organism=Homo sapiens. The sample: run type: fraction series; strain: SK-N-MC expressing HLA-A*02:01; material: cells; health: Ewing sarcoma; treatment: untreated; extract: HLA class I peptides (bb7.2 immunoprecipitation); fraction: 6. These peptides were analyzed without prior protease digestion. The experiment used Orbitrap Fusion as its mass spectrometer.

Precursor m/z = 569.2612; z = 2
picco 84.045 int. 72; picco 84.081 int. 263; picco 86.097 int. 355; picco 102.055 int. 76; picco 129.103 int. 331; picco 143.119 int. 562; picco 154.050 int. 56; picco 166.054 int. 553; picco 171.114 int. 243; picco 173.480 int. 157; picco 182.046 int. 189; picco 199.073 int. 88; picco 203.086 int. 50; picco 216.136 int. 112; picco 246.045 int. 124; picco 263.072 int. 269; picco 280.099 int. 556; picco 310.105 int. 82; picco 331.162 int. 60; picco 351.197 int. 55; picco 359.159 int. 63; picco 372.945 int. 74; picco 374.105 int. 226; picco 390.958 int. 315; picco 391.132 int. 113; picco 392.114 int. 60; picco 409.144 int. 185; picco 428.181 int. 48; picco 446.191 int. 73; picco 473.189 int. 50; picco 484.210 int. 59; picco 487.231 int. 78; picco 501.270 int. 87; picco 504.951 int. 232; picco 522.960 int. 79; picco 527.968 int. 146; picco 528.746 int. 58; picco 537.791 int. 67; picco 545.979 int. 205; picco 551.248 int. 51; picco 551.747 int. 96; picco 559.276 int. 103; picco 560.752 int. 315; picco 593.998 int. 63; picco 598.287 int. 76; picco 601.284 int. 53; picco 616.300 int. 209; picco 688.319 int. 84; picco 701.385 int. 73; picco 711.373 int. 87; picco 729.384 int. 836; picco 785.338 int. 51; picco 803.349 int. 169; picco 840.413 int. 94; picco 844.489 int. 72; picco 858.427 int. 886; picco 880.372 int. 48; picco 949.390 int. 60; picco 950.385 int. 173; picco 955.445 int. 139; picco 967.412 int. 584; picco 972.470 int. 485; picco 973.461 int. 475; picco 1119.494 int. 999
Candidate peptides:
1. GLSKDDIENM[Oxidation] 99%
Chemical formula: C45H76N12O20S | Calculated monoisotopic mass: 1136.5020 Da | Precursor error: +5.2 ppm | Explained intensity: 61% | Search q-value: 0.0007 | Source protein: Stress-70 protein, mitochondrial (HSPA9, P38646) | Protein positions: 552-561 | Neutral mass: 1136.508 Da | Residues the ladder does not order: G1-L2, K4-D5
Matched peaks: 166.054 y1, 280.099 y2, 409.144 y3, 880.372 y7, 967.412 y8, 484.210 y8++, 171.114 b2, 501.270 b5, 616.300 b6, 729.384 b7, 858.427 b8, 972.470 b9, 263.072 y2-NH3, 391.132 y3-H2O, 392.114 y3-NH3, 950.385 y8-NH3, 598.287 b6-H2O, 711.373 b7-H2O, 840.413 b8-H2O, 955.445 b9-NH3, 143.119 a2, 701.385 a7, 560.752 p-NH3++, 216.136 int(SK), 331.162 int(SKD), 359.159 int(KDD), 446.191 int(SKDD), 473.189 int(DDIE), 84.045 imm E-H2O, 84.081 imm K-NH3, 86.097 imm L/I, 102.055 imm E